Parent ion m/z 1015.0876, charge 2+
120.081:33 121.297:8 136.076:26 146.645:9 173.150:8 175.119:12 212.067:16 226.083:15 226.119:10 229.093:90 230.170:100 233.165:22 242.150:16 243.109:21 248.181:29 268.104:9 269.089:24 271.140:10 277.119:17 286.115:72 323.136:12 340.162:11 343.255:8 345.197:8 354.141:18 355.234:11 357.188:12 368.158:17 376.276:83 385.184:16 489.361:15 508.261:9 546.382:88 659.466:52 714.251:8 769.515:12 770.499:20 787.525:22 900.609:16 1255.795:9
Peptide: NNGVLFENQLLQIGLK[+229.1629]
Estimated confidence: near certain
Lower-ranked matches: none close
Modified residues: a TMT 6/10/11-plex tag on K16 | Share of listed intensity explained: 77% | Bonds covered: 10 of 15 | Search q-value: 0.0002 | Neutral mass: 2028.161 Da | Stretches of unproven order: L5-E7, N8-L10
Assignments:
  120.081 imm(F)
  212.067 b2-NH3
  229.093 b2
  230.170 tag ion
  242.150 internal-QL
  243.109 internal-NQ
  268.104 b3-H2O
  269.089 b3-NH3
  271.140 internal-NGV
  277.119 internal-FE
  286.115 b3
  355.234 internal-QLL
  357.188 a4
  368.158 b4-NH3
  376.276 y1
  385.184 b4
  489.361 y2
  546.382 y3
  659.466 y4
  770.499 y5-NH3
  787.525 y5
  900.609 y6
  1255.795 y9

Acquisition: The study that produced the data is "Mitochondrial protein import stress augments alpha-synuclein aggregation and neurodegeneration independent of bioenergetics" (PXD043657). This one is from Mus musculus. The sample: material: spinal cord, Triton X-100 insoluble fraction; extract: 0.5% Triton X-100 insoluble fraction. Proteins were cut into peptides with trypsin. Measurements were performed with Orbitrap Fusion Lumos as the instrument.